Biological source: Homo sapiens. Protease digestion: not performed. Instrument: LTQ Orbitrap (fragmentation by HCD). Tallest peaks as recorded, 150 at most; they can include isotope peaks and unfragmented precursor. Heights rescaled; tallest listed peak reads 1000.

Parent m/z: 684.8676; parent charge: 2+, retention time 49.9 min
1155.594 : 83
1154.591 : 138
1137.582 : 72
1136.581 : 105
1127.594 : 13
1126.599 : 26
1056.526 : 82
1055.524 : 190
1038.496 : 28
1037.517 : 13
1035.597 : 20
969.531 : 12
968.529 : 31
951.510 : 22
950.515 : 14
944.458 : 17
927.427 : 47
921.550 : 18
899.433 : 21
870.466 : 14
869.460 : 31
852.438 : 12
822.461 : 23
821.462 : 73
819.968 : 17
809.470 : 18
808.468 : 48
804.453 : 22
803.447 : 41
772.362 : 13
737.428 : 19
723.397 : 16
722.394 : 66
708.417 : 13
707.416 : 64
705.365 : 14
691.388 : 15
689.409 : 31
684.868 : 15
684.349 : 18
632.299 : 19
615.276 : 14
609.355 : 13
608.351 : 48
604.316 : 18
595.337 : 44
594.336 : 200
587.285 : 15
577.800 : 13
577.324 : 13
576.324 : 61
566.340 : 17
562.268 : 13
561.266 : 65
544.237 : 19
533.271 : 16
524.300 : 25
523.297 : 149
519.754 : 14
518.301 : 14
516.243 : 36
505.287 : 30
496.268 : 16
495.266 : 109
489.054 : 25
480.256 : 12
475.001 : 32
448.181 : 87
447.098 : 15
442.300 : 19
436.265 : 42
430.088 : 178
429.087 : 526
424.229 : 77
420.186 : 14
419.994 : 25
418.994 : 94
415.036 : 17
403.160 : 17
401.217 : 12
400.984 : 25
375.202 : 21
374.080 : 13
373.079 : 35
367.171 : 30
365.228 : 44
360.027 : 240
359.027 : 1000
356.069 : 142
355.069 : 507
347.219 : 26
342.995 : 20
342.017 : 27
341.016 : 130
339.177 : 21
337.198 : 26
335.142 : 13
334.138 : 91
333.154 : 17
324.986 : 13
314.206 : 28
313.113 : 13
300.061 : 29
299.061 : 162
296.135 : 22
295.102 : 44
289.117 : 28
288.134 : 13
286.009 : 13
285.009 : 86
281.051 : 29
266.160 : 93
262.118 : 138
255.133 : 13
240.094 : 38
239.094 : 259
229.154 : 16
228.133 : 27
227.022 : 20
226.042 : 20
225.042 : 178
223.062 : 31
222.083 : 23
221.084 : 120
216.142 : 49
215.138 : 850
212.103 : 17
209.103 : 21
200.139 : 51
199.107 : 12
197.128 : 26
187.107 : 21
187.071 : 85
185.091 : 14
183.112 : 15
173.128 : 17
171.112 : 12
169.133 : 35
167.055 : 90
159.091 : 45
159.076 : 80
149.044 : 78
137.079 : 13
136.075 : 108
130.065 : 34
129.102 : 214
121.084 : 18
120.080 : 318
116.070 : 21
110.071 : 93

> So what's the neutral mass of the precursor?
Taking the proton mass 1.00728 off the m/z and then multiplying by 2 gives 1367.721 Da.

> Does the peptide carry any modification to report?
Nope.

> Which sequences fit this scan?
DAFNLASAHKVPV, probability 99%

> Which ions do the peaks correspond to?
215.138 -> y2 | 120.080 -> immonium F | 1055.524 -> b10 | 1154.591 -> b11 | 1136.581 -> b11-H2O | 110.071 -> immonium H | 334.138 -> b3 | 448.181 -> b4 | 187.071 -> b2 | 1155.594 -> b11 M+1 | 1056.526 -> b10 M+1 | 159.076 -> a2 | 424.229 -> internal SAHK | 1137.582 -> b11-H2O M+1 | 561.266 -> b5 | 216.142 -> y2 M+1 | 808.468 -> y8 | 927.427 -> b9 | 365.228 -> internal HKV | 436.265 -> internal AHKV | 367.171 -> internal ASAH | 314.206 -> y3 | 1038.496 -> b10-NH3 | 197.128 -> y2-H2O | 1126.599 -> a11 | 337.198 -> internal AHK | 296.135 -> internal SAH | 375.202 -> internal FNL | 899.433 -> a9 | 1035.597 -> y10 | 442.300 -> y4 | 737.428 -> y7 | 544.237 -> b5-NH3 | 632.299 -> b6 | 809.470 -> y8 M+1 | 921.550 -> y9 | 121.084 -> immonium F M+1 | 333.154 -> internal AFN | 533.271 -> a5 | 684.868 -> precursor++ | 420.186 -> a4 | 519.754 -> b10-NH3++ | 518.301 -> y10++ | 615.276 -> b6-NH3 | 1127.594 -> a11 M+1 | 562.268 -> b5 M+1 | 335.142 -> b3 M+1 | 577.800 -> b11++ | 772.362 -> b8-H2O | 1037.517 -> b10-H2O

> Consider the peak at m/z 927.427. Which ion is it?
For m/z 927.427, the assignment is b9: the first 9 residues (DAFNLASAH), charge 1+.

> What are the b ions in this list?
b2, b3, b4, b5, b6, b9, b10 and b11.

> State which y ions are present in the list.
y2, y3, y4, y7, y8, y9 and y10.